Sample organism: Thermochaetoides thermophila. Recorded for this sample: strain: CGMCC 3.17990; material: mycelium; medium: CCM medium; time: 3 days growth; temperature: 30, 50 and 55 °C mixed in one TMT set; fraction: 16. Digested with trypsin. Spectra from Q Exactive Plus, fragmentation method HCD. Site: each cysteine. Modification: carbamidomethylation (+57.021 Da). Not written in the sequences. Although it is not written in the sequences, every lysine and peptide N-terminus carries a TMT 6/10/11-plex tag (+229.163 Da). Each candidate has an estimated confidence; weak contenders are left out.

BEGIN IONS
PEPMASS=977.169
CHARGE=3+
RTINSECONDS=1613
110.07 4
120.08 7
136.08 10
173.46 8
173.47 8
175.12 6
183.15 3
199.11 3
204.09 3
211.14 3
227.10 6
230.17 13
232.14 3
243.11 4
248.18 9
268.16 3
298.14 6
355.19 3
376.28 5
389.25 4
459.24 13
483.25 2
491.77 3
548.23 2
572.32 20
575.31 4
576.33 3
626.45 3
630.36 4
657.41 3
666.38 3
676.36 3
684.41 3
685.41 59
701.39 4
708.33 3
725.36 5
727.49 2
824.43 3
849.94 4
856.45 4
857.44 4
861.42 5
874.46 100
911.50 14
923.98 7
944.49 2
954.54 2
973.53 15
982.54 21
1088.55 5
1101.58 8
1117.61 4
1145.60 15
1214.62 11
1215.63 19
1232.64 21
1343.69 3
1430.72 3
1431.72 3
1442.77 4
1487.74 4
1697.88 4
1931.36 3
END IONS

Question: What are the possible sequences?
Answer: NDILPEAYSPLGSQNQVPTTGETLR (confidence 99%)

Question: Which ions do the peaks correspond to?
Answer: imm Y (136.08), y1 (175.12), internal-LP-CO (183.15), internal-PT (199.11), internal-LP (211.14), internal-PE (227.10), intact tag (230.17), internal-QN (243.11), internal-PLG (268.16), internal-PEA (298.14), internal-SPLG (355.19), y3 (389.25), b2 (459.24), internal-PLGSQ (483.25), internal-PEAYS (548.23), b3 (572.32), y5 (575.31), a4 (657.41), y6 (676.36), b4 (685.41), y23^3+ (824.43), y8-H2O (856.45), y8-NH3 (857.44), y8 (874.46), b6 (911.50), a7 (954.54), y9 (973.53), b7 (982.54), y10 (1101.58), a8 (1117.61), b8 (1145.60), b9-H2O (1214.62), y11 (1215.63), b9 (1232.64), y12 (1343.69), y13 (1430.72), b11 (1442.77), y14 (1487.74), y16 (1697.88)